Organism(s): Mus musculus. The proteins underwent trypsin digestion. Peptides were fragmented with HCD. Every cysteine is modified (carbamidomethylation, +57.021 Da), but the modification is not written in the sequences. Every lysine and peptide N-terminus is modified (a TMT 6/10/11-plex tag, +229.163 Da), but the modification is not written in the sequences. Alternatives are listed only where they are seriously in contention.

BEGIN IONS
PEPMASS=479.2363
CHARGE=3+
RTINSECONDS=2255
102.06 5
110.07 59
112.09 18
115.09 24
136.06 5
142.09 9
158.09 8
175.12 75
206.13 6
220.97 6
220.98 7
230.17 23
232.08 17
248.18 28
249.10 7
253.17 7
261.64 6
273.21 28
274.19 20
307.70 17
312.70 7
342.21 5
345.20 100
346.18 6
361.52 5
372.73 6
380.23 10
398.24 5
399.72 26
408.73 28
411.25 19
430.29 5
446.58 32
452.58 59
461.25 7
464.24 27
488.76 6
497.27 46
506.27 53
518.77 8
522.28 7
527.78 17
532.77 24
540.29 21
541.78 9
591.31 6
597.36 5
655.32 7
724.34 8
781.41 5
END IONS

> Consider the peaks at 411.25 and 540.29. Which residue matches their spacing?
The interval measures 129.04 and matches glutamate (E), residue mass 129.04.

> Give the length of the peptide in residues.
The peptide is 9 residues long.

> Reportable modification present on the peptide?
Yes, it is modified: phosphorylation on S4.

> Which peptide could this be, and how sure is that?
1) DLRS[Phospho]DEHVR (very strong, 99%)

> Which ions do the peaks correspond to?
immonium E (102.06) | immonium H (110.07) | immonium R-NH3 (112.09) | y1-NH3 (158.09) | y1 (175.12) | y3²⁺ (206.13) | intact tag (230.17) | y4-H2O²⁺ (261.64) | y2 (274.19) | b3²⁺ (307.70) | b4-H3PO4²⁺ (342.21) | b1 (345.20) | b5-H3PO4²⁺ (399.72) | y3 (411.25) | a2 (430.29) | precursor-H3PO4³⁺ (446.58) | b6-H3PO4²⁺ (464.24) | y8-H3PO4²⁺ (497.27) | y4-H2O (522.28) | b7-H3PO4²⁺ (532.77) | y4 (540.29) | b3-NH3 (597.36) | y5 (655.32) | y6-H3PO4 (724.34)

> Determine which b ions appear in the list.
b1 and b3.

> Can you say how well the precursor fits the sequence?
Error in ppm: +3.6 (calculated m/z 479.2346).